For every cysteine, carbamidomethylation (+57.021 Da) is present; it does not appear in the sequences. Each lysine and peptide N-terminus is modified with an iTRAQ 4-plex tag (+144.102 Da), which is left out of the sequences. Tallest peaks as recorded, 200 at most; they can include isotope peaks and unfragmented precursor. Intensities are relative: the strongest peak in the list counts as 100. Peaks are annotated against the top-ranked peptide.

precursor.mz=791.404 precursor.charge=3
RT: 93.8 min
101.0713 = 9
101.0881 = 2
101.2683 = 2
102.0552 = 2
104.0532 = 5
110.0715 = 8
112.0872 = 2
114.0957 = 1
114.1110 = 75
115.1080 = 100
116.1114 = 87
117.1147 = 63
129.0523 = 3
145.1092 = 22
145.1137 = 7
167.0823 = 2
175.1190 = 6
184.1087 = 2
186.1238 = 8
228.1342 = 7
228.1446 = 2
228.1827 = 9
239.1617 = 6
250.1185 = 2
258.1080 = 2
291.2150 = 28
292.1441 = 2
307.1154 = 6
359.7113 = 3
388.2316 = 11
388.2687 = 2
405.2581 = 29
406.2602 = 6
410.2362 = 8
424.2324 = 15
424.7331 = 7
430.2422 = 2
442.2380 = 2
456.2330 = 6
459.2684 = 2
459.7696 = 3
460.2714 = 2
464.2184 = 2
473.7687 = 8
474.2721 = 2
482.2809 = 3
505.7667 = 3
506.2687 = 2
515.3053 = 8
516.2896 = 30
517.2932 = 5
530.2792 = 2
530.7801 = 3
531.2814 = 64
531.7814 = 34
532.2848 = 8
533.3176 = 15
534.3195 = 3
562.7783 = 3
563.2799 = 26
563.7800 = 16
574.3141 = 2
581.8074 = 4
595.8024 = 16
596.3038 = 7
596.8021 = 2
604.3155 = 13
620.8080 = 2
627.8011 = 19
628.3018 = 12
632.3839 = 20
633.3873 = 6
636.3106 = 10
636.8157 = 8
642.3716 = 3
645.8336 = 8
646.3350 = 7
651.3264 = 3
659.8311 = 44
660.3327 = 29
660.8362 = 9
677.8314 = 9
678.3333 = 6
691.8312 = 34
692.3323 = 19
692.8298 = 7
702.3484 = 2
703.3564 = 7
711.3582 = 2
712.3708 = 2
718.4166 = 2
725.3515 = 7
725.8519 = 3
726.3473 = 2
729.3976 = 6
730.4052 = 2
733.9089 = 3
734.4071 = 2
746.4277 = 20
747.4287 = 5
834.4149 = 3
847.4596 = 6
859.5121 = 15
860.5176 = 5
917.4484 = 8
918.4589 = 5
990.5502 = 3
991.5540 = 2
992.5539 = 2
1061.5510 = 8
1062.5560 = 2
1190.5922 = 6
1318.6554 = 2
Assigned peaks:
291.2150 → y1 +K
405.2581 → y2 +N
533.3176 → y3 +Q
632.3839 → y4 +V
746.4277 → y5 +N
859.5121 → y6 +L
990.5502 → y7 +M
292.1441 → b1 +M[+15.9949]
456.2330 → b5 2+
505.7667 → b6 2+ +V
563.2799 → b7 2+ +D
627.8011 → b8 2+ +E
691.8312 → b9 2+ +Q
388.2316 → y2-NH3
515.3053 → y3-H2O
516.2896 → y3-NH3
729.3976 → y5-NH3
718.4166 → b4-CH4SO
847.4596 → b5-CH4SO
1061.5510 → b7-CH4SO
1190.5922 → b8-CH4SO
1318.6554 → b9-CH4SO
101.0713 → Imm-Q
102.0552 → Imm-E
104.0532 → Imm-M
145.1092 → tag ion
114.1110 → tag reporter
115.1080 → tag reporter
116.1114 → tag reporter
117.1147 → tag reporter
406.2602 → y2 isotope
506.2687 → b6 2+ isotope
517.2932 → y3-NH3 isotope
534.3195 → y3 isotope
563.7800 → b7 2+ isotope
628.3018 → b8 2+ isotope
633.3873 → y4 isotope
692.3323 → b9 2+ isotope
692.8298 → b9 2+ 2nd isotope
730.4052 → y5-NH3 isotope
747.4287 → y5 isotope
860.5176 → y6 isotope
991.5540 → y7 isotope
992.5539 → y7 2nd isotope
1062.5560 → b7-CH4SO isotope
Suggested sequence: M[+15.9949]SMKEVDEQMLNVQNK
Estimated confidence: good
Elemental formula: C90[13C]9H170N25[15N]3O32S3
Matched intensity: 61%
Cleavages seen: 12 of 15

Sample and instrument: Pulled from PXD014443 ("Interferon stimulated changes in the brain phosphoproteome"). The material is from Mus musculus. Experimental condition: material: primary astrocytes; extract: singly phosphorylated peptides; fraction: 2. Proteins were cut into peptides with trypsin. Acquisition was done on Q Exactive.